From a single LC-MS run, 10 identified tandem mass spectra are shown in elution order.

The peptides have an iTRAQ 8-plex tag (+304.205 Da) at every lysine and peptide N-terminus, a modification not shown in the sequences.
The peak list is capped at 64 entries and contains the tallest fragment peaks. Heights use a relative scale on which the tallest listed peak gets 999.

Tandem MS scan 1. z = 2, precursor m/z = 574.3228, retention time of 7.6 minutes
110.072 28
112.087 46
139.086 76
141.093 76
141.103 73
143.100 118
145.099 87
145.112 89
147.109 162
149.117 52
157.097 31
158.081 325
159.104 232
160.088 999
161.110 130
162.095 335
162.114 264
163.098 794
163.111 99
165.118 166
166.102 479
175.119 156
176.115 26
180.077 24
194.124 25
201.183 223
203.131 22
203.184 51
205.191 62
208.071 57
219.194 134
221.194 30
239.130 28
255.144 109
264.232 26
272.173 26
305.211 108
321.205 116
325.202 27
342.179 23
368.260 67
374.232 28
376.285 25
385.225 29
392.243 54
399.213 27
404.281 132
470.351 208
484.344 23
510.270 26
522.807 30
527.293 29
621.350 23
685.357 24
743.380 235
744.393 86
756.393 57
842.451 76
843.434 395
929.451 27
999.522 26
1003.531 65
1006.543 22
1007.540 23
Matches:
1. SASAPASPR - 0.90
Ions assigned: imm(R-NH3) at 112.087 | y1 at 175.119 | y2-NH3 at 255.144 | y2 at 272.173 | tag ion at 305.211 | y3-NH3 at 342.179 | b1 at 392.243 | y5-NH3 at 510.270 | y5 at 527.293 | b4 at 621.350 | y7 at 685.357 | y8 at 756.393

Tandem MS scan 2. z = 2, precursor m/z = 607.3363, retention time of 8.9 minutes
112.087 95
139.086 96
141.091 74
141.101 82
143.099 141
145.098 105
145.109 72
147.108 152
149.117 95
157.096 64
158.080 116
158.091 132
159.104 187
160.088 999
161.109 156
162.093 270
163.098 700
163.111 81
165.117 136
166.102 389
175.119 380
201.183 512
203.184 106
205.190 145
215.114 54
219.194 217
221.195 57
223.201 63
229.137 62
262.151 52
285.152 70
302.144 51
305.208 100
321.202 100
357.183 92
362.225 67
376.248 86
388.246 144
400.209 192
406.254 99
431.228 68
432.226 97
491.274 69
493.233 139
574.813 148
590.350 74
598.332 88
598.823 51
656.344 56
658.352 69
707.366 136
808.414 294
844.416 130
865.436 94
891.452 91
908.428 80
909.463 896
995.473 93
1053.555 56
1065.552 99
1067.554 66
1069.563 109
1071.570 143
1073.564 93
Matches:
1. TTTISSSGR - 0.90
Ions assigned: imm(R-NH3) at 112.087 | y1-NH3 at 158.091 | y1 at 175.119 | y2-NH3 at 215.114 | y3-NH3 at 302.144 | b1 at 406.254 | y5 at 493.233 | b3-H2O at 590.350 | p-H2O^2+ at 598.332 | p-NH3^2+ at 598.823 | y7 at 707.366 | y8 at 808.414

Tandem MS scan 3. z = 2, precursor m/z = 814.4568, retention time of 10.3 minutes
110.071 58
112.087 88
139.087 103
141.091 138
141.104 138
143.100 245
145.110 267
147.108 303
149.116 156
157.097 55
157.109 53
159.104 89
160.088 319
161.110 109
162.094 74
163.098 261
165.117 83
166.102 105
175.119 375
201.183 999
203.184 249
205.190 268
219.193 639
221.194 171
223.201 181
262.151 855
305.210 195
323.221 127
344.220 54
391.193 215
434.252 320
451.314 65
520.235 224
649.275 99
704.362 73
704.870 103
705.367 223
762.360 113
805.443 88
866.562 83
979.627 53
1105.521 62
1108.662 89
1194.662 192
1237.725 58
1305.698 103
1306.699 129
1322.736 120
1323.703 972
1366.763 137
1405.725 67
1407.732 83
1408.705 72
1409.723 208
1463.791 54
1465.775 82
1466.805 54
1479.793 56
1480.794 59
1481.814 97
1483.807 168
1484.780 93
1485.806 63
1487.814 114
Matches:
1. EKLEEESR - 0.99
Ions assigned: imm(R-NH3) at 112.087 | y1-H2O at 157.109 | y1 at 175.119 | y2 at 262.151 | tag ion at 305.210 | y3 at 391.193 | b1 at 434.252 | y4 at 520.235 | y5 at 649.275 | y6 at 762.360 | p-H2O^2+ at 805.443 | b2 at 866.562 | b3 at 979.627 | y7 at 1194.662 | b5 at 1237.725 | b6 at 1366.763

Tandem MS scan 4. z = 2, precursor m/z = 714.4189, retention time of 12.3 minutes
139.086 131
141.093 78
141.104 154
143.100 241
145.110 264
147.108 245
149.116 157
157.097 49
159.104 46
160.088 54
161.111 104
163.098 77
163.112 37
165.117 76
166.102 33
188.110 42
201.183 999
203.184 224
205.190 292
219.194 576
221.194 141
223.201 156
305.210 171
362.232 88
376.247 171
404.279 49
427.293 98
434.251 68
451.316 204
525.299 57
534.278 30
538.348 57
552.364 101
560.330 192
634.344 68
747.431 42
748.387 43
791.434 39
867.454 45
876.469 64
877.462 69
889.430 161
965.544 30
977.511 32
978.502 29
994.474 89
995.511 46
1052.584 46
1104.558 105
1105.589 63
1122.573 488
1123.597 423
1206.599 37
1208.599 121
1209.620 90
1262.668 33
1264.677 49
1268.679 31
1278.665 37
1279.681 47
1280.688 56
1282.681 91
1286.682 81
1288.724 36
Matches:
1. ASGNLETK - 0.90
Ions assigned: tag ion at 305.210 | b1 at 376.247 | y1 at 451.316 | y2 at 552.364 | b4 at 634.344 | b5 at 747.431 | b6 at 876.469 | y6 at 965.544 | b7 at 977.511 | y7 at 1052.584

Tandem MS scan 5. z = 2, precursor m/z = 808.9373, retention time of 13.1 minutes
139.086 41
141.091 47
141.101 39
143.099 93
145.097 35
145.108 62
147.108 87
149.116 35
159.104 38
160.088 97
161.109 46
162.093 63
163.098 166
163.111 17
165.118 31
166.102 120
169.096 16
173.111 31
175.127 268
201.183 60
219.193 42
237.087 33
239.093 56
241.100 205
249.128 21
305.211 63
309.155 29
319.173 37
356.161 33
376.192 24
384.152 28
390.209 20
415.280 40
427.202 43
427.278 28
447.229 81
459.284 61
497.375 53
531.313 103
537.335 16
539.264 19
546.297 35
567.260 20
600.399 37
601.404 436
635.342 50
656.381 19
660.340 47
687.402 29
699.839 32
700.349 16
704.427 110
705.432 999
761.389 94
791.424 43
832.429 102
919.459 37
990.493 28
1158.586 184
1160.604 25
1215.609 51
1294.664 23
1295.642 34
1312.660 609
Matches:
1. PGPAASATNVGASGR - 0.90
Ions assigned: tag ion at 305.211 | y3 at 319.173 | y4 at 390.209 | y5 at 447.229 | b2 at 459.284 | y6 at 546.297 | y7 at 660.340 | y8 at 761.389 | y9 at 832.429 | y10 at 919.459 | y11 at 990.493 | y13 at 1158.586 | y14 at 1215.609

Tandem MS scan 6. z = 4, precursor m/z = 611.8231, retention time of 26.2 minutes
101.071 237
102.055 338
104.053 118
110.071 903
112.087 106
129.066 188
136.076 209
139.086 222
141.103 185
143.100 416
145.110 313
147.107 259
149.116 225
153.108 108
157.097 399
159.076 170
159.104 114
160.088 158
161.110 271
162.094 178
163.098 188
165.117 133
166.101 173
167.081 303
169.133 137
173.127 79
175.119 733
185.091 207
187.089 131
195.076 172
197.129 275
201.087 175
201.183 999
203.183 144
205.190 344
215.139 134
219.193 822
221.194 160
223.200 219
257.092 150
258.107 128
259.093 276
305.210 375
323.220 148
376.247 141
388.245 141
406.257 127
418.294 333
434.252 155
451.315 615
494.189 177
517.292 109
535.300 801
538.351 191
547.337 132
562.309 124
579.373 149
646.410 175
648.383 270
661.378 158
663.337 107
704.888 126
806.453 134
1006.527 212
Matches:
1. TEITGAEIAEEMEKER - 0.90
Ions assigned: imm(E) at 102.055 | imm(M) at 104.053 | imm(R-NH3) at 112.087 | y1 at 175.119 | tag ion at 305.210 | b1 at 406.257 | b2-H2O at 517.292 | b2 at 535.300 | b3 at 648.383 | y8^2+ at 663.337 | b5 at 806.453 | b7 at 1006.527

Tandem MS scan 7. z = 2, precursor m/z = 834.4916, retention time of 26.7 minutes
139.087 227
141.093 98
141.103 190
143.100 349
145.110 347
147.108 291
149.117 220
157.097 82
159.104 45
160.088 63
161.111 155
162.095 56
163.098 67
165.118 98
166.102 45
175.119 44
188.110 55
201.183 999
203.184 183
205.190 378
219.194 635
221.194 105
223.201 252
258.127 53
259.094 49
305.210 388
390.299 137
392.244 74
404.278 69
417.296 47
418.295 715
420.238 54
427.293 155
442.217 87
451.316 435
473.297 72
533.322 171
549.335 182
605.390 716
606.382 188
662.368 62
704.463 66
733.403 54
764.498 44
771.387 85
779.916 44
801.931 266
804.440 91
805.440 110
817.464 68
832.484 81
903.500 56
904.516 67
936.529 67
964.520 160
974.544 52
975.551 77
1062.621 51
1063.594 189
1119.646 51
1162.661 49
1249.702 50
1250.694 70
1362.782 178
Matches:
1. IMGPNFVPGK - 0.99
Ions assigned: tag ion at 305.210 | a1 at 390.299 | b1 at 418.295 | y1 at 451.316 | b2 at 549.335 | y3 at 605.390 | y4 at 704.463 | b5 at 817.464 | a6 at 936.529 | b6 at 964.520 | y7 at 1062.621 | b7 at 1063.594 | y8 at 1119.646 | y9 at 1250.694
Another precursor seems to contribute: LDEAAVALQK (2+, m/z 833.50): b2 at 533.322 | b3 at 662.368 | b4 at 733.403 | b5 at 804.440 | b6 at 903.500 | b7 at 974.544

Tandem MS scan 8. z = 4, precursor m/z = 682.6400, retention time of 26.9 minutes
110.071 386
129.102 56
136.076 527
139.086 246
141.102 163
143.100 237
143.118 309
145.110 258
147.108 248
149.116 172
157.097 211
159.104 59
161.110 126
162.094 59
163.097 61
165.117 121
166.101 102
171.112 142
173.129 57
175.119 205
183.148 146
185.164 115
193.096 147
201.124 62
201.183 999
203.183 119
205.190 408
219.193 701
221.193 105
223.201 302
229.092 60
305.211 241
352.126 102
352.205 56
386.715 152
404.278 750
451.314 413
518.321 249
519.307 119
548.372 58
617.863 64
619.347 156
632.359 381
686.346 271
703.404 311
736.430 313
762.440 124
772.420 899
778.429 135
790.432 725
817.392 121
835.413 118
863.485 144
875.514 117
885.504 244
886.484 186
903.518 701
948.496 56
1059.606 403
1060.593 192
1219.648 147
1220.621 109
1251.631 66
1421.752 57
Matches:
1. VNNASLVGIGYTQTLRPGMK - 0.99
Ions assigned: int VG-CO at 129.102 | imm(Y) at 136.076 | int GI-CO at 143.118 | int VG at 157.097 | int GI at 171.112 | int SL-CO at 173.129 | int SL at 201.124 | int NN at 229.092 | tag ion at 305.211 | b1 at 404.278 | y1 at 451.314 | b2 at 518.321 | y8^2+ at 617.863 | b3 at 632.359 | b4 at 703.404 | y4 at 736.430 | a5 at 762.440 | b5-H2O at 772.420 | y11^2+ at 778.429 | b5 at 790.432 | y13^2+ at 863.485 | b6-H2O at 885.504 | b6-NH3 at 886.484 | b6 at 903.518 | b8 at 1059.606

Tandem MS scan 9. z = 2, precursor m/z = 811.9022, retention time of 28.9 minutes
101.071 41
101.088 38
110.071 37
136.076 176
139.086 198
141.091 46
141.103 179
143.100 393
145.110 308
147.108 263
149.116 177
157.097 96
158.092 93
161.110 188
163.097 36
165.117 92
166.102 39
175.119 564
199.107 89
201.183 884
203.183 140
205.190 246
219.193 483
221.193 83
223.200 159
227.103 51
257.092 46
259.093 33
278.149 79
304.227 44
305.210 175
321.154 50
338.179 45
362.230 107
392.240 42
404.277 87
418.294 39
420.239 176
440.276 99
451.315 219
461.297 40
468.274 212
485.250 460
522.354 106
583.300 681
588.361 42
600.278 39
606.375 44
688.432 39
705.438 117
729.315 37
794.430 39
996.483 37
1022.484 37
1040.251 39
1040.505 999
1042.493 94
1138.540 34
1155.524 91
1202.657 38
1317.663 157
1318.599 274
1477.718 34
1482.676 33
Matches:
1. YDPTIEDFYR - 0.99
Ions assigned: imm(Y) at 136.076 | y1-NH3 at 158.092 | y1 at 175.119 | tag ion at 305.210 | y2-NH3 at 321.154 | y2 at 338.179 | a1 at 440.276 | b1 at 468.274 | y3 at 485.250 | b2 at 583.300 | y4 at 600.278 | y5 at 729.315 | y8-H2O at 1022.484 | y8 at 1040.505 | b7 at 1138.540 | y9 at 1155.524

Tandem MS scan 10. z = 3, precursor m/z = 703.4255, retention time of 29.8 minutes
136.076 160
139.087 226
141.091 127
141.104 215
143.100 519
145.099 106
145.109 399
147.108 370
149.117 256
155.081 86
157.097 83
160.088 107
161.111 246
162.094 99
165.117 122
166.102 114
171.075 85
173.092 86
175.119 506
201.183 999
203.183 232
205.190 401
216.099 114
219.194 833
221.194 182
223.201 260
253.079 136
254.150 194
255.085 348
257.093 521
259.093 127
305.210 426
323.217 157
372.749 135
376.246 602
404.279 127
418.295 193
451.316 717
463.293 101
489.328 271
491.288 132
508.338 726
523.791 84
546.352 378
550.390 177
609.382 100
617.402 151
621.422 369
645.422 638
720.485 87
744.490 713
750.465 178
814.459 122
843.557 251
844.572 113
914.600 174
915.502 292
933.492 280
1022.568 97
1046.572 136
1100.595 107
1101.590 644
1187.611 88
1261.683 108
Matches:
1. AIGVVVATAGNTEIGK - 0.99
Ions assigned: tag ion at 305.210 | b1 at 376.246 | y1 at 451.316 | b2 at 489.328 | y2 at 508.338 | b3 at 546.352 | y3 at 621.422 | b4 at 645.422 | b5 at 744.490 | y4 at 750.465 | b6 at 843.557 | b7 at 914.600 | y7 at 1022.568

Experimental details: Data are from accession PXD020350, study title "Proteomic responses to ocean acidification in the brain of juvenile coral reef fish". Organism of origin: Acanthochromis polyacanthus. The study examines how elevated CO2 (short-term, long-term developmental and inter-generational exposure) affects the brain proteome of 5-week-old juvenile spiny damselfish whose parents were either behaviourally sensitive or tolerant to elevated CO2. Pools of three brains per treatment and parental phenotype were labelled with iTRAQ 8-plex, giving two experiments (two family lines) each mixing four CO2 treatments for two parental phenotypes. Recorded for this sample: material: whole brain; time: juvenile, 5 weeks old; extract: protein, tryptic peptides, SCX fractionated; mixed channels: control and elevated CO2 (short-term, long-term, inter-generational) for sensitive and tolerant parental phenotypes. Proteolytic enzyme: trypsin. Measurements were performed with Q Exactive HF as the instrument.